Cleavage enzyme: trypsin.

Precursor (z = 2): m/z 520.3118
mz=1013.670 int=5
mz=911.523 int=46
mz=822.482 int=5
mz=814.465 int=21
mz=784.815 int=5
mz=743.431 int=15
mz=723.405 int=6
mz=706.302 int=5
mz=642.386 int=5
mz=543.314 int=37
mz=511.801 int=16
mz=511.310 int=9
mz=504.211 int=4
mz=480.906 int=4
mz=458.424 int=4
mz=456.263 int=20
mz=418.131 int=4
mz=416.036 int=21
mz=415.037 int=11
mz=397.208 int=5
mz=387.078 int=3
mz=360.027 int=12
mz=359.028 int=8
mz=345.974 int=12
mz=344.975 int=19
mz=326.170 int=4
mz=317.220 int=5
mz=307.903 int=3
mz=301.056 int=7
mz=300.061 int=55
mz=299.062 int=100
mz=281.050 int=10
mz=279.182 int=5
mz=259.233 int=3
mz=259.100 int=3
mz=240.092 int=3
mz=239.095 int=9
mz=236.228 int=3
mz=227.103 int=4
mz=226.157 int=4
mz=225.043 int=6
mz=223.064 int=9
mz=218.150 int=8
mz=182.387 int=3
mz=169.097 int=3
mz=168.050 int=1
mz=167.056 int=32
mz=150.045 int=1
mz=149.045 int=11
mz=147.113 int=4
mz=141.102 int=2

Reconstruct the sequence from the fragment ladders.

Precursor: m/z 520.3118; charge: 2+; neutral mass: 1038.609 Da.

y fragments, read from the C-terminus, starting with one water and one proton (19.018):
y1 147.113: +128.095 = K
y2 218.150: +71.037 = A
y3 317.220: +99.070 = V
y5 543.314: +226.094 = a gap that could be E + P
y6 642.386: +99.072 = V
y7 743.431: +101.045 = T
y8 814.465: +71.034 = A
y9 911.523: +97.058 = P
Last y ion to whole peptide (MH+): 128.09 = K

The b ladder begins at 1.007 (a proton) and is read from the N-terminus:
b2 226.157: +225.150 = a gap that could be K + P
b(n) 723.405: +497.248 = a gap that this step does not resolve
b(n) 822.482: +99.077 = V
From the end of the b ladder to the whole peptide (MH+, less water): 199.12 = a gap that could be A + K

Combined: KPATV(226.094 Da)VAK. These steps give only the mass of each gap.

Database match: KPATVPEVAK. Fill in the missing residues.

The gap of 226.094 is PE, calculated 226.095.
Calculated mass 1038.607 Da; observed 1038.609 Da.

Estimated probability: 99%
Peak annotations: y1 (147.113), y2 (218.150), b2 (226.157), b3-H2O (279.182), y3 (317.220), VPE internal (326.170), PEVA internal (397.208), y9^2 (456.263), parent-H2O^2 (511.310), parent-NH3^2 (511.801), y5 (543.314), y6 (642.386), b7 (723.405), y7 (743.431), y8 (814.465), b8 (822.482), y9 (911.523)